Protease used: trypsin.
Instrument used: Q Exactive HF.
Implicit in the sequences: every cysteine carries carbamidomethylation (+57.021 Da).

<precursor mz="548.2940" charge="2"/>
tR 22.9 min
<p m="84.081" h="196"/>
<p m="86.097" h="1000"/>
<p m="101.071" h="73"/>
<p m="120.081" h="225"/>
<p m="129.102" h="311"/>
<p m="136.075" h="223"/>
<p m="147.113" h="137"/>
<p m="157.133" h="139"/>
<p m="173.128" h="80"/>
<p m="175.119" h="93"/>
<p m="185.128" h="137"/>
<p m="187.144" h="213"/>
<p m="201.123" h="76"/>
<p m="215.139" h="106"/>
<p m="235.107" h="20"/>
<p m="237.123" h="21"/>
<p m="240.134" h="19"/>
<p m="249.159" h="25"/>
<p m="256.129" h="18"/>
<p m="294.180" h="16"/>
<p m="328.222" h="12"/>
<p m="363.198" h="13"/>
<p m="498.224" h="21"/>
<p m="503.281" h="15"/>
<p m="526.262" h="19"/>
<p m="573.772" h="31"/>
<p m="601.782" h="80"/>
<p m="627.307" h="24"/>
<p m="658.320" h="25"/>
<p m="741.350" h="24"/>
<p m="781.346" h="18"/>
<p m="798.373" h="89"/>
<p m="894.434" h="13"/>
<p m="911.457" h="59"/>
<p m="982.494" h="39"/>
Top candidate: IALGNTYSTR
Posterior probability: 0.99
Runners-up: n/a
PTMs: none | Formula: C47H78N14O16 | Precursor mass error: +1.3 ppm | Explained intensity: 52% | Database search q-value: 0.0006 | Neutral mass: 1094.573 Da
Explained peaks:
86.10: imm(L/I)
136.08: imm(Y)
157.13: a2+
185.13: b2+
175.12: y1+
798.37: y7+
911.46: y8+
982.49: y9+
741.35: y6+
627.31: y5+
526.26: y4+
781.35: y7-NH3+
894.43: y8-NH3+
363.20: y3+